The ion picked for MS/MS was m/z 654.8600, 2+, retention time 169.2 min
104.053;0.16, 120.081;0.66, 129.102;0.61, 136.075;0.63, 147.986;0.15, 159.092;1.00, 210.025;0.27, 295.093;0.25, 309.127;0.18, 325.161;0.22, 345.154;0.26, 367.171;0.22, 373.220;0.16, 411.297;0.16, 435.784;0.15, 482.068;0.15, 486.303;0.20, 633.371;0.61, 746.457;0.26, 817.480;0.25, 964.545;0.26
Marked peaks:
ion	m/z
y3+	373.22
y4+	486.30
y5+	633.37
y6+	746.46
y7+	817.48
y8+	964.55
b3+	345.15
imm F	120.08
imm W	159.09
Candidate peptides:
- SAWFAIFLPTR (confidence 0.99)
Formula: C65H93N15O14
Calculated monoisotopic mass: 1307.7026 Da
Matched intensity: 54%
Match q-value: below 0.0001
Protein match: Serine or cysteine protease inhibitor (srp-1, G5EE40)
Residues: 223-233
Organism: Caenorhabditis elegans
Order not fixed by the main ion series: S1-W3, P9-R11

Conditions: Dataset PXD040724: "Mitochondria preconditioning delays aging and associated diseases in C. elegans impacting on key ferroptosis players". Organism of origin: Caenorhabditis elegans. About 4000 worms per sample lysed with a TissueLyser II, in-solution tryptic digestion, micro-SPE clean-up, LC-MS/MS on a Q Exactive. Recorded for this sample: material: whole worms; extract: tryptic digest of worm lysate. Peptides were generated by digestion with trypsin. Instrument = Q Exactive.